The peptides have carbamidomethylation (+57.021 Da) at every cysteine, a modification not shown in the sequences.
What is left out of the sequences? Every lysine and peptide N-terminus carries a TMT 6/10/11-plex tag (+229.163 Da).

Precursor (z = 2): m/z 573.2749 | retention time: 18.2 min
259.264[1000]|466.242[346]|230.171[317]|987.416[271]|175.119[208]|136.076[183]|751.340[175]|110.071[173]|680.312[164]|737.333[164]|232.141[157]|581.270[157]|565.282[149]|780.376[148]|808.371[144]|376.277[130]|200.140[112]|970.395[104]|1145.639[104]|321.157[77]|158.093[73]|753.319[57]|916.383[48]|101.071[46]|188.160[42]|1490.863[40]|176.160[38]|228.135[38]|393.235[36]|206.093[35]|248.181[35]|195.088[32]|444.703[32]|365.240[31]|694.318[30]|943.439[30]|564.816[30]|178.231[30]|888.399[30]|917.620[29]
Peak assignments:
* 466.242 = y4
* 230.171 = whole tag
* 175.119 = y1
* 136.076 = Y immonium
* 680.312 = b4
* 737.333 = b5
* 581.270 = y5
* 565.282 = b3
* 780.376 = a6
* 808.371 = b6
* 321.157 = y2-NH3
* 158.093 = y1-NH3
* 753.319 = y7
* 393.235 = b1
* 365.240 = a1
Possible peptides:
1) YGDDGAYR, almost certain, 99%
Formula: C47[13C]4H73N12[15N]O17 | Error: +0.0 ppm | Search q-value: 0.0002 | From protein: Trehalose-6-phosphate hydrolase (treA, P39795) | Protein's organism: Bacillus subtilis | Neutral mass: 1144.535 Da

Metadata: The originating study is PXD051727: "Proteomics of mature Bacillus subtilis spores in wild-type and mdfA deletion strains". The analysed material came from Bacillus subtilis PY79. The sample: strain: PY79; material: mature spores; extract: high pH reversed-phase peptide fraction; fraction: 1. Digestion was done with trypsin. Recorded on Orbitrap Fusion.